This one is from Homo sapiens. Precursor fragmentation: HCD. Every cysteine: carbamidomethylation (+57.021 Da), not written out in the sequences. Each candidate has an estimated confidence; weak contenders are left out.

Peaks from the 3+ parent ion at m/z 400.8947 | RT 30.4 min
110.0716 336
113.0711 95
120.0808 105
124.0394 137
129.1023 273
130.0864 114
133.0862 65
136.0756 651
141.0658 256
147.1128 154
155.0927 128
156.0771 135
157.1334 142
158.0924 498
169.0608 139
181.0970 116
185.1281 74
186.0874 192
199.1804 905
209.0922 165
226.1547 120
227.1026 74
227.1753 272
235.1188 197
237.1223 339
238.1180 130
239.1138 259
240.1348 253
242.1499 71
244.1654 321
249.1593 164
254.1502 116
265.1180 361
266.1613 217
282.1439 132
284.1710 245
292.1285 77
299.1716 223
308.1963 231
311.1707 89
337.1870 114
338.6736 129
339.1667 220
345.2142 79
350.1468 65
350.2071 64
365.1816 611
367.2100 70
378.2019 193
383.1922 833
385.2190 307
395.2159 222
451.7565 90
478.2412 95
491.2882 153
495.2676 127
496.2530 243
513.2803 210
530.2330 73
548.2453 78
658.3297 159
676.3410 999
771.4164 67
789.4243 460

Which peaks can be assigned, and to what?
110.0716,H immonium
129.1023,y(1)-18
130.0864,y(1)-17
136.0756,Y immonium
147.1128,y(1)
157.1334,int. AI-28
158.0924,a(2)
169.0608,b(2)-17
185.1281,int. AI
186.0874,b(2)
199.1804,int. II-28
227.1753,int. II
239.1138,int. TH
266.1613,y(2)-18
282.1439,b(3)-17
284.1710,y(2)
292.1285,int. YQ
299.1716,b(3)
338.6736,y(5)^2
367.2100,y(3)-18
385.2190,y(3)
395.2159,y(6)^2
451.7565,y(7)^2
495.2676,y(4)-18
496.2530,y(4)-17
513.2803,y(4)
530.2330,int. YQTH
658.3297,y(5)-18
676.3410,y(5)
771.4164,y(6)-18
789.4243,y(6)

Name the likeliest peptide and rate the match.
NAIIIYQTHK (prob. 99%)

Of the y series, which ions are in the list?
y1, y2, y3, y4, y5, y6 and y7.

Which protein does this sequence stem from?
Ceramide transfer protein (CERT1, Q9Y5P4), residues 487 to 496.